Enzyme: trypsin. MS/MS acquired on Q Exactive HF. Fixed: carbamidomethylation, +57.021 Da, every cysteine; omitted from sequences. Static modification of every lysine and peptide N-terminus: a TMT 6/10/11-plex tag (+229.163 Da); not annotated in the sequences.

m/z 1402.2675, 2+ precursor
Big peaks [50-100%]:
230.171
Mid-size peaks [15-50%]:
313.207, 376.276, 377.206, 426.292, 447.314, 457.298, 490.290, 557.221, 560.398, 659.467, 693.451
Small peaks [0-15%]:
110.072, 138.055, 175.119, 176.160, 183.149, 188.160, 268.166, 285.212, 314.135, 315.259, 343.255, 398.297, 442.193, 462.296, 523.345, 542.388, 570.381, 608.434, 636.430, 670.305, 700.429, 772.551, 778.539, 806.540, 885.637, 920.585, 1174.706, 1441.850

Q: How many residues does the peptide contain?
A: The peptide is 21 residues long.

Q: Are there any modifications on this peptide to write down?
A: Yes, the peptide is modified: oxidation on M1 and oxidation on M8.

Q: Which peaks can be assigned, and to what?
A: 230.171 = cleaved tag; 268.166 = internal-PIG; 314.135 = internal-PTD; 376.276 = y1; 377.206 = b1; 426.292 = b2-64; 442.193 = internal-PTDQ; 447.314 = y2; 462.296 = a2; 490.290 = b2; 523.345 = b3-64; 542.388 = y3-18; 557.221 = internal-PTDQD; 560.398 = y3; 636.430 = b4-64; 659.467 = y4; 670.305 = internal-PTDQDL; 693.451 = b5-64; 700.429 = b4; 772.551 = y5; 806.540 = b6-64; 885.637 = y6; 1441.850 = y11

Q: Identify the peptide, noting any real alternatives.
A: M[+15.9949]LPIGLNM[+15.9949]CAPTDQDLIVLAK 0.99

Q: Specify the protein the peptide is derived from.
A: Ryanodine receptor 1 (Ryr1, E9PZQ0), residues 3518 to 3538.